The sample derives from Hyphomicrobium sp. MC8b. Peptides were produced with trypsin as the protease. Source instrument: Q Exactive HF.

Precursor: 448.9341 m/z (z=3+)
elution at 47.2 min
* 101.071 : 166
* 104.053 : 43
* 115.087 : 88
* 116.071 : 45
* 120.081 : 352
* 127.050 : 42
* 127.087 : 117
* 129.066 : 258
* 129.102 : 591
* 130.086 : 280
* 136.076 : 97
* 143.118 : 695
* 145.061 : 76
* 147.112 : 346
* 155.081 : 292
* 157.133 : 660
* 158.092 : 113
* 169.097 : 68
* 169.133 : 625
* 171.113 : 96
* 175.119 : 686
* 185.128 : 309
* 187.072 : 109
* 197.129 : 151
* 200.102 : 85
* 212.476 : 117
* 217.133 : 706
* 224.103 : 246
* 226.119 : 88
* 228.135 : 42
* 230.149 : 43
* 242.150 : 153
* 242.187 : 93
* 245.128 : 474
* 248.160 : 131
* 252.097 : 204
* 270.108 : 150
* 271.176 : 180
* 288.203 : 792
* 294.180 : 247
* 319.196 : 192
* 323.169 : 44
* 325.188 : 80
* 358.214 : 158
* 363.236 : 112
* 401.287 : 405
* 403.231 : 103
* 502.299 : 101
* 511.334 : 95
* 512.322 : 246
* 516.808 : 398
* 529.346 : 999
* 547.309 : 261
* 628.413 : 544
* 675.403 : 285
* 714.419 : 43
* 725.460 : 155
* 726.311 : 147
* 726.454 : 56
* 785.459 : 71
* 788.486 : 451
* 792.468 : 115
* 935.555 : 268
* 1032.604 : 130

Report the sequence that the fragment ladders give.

The precursor's neutral mass is 1343.780 Da, given m/z 448.9341 and charge 3+.

Starting from water plus a proton (19.018), the y series reads from the C-terminus:
y1 147.112: +128.094 = K
y2 248.160: +101.048 = T
y3 319.196: +71.036 = A
y5 547.309: +228.113 = a gap that may be D + L/I, or E + V, or M + P (this step gives no order)
y6 675.403: +128.094 = K
y7 788.486: +113.083 = L/I
y8 935.555: +147.069 = F
y9 1032.604: +97.049 = P
Subtracting the last y ion from MH+: 312.18 = perhaps R + R

b series (read from the N-terminus; start 1.007, a proton):
b2 185.128: +184.121 = a gap that may be A + L/I (this step gives no order)
b3 242.150: +57.022 = G

Across the two ladders, b 242.150 to the complement of y 1032.604: 71.04 = A

So far the sequence reads <gap 184.121>GAPFLK<gap 228.113>ATK, with masses in place of the unread parts. L is written for L/I.

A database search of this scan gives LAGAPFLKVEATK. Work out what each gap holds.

LA accounts for the 184.121 gap (calc. 184.121).
VE accounts for the 228.113 gap (calc. 228.111).
Whole peptide: calculated 1343.781 Da, measured 1343.780.

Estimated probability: 99%
Fragment ions:
ion	m/z
y2-17^2	116.071
imm F	120.081
y1-18	129.102
y1-17	130.086
y1	147.112
a2	157.133
b2	185.128
int(AGA)	200.102
int(GAP)	226.119
y2-18	230.149
b3	242.150
y2	248.160
y3	319.196
int(PFL)	358.214
y9^2	516.808
y5	547.309
y6	675.403
int(PFLKVE)	714.419
y7	788.486
y8	935.555
y9	1032.604